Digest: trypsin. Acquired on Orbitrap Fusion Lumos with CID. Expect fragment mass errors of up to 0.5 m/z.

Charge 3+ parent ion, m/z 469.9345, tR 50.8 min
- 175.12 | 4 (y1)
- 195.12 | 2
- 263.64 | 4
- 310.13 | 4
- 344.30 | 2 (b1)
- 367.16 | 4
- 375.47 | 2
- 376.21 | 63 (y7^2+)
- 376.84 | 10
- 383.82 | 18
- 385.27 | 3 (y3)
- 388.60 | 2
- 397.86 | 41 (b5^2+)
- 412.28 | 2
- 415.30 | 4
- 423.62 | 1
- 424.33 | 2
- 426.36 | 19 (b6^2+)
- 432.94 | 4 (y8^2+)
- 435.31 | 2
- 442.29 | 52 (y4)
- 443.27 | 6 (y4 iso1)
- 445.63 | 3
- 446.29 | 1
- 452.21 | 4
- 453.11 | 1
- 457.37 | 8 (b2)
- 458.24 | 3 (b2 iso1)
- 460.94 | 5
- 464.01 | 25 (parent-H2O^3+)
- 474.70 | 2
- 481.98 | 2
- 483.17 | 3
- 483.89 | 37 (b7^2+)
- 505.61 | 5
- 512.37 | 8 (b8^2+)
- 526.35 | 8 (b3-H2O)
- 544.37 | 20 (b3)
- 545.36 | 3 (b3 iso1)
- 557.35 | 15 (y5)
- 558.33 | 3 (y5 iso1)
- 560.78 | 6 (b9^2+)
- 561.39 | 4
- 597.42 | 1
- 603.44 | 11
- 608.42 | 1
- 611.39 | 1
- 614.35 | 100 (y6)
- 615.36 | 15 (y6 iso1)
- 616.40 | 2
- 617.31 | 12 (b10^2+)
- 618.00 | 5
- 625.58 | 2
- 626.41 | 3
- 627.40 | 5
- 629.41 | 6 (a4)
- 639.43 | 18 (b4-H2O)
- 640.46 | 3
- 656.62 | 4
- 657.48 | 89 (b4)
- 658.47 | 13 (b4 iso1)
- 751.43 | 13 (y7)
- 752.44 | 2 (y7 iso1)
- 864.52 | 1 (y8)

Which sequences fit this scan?
#1 (+229.16)-NISLHGDGPLR	99%

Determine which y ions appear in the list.
y1, y3, y4, y5, y6, y7 and y8.

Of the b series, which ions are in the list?
b1, b2, b3, b4, b5, b6, b7, b8, b9 and b10.

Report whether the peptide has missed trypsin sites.
None present.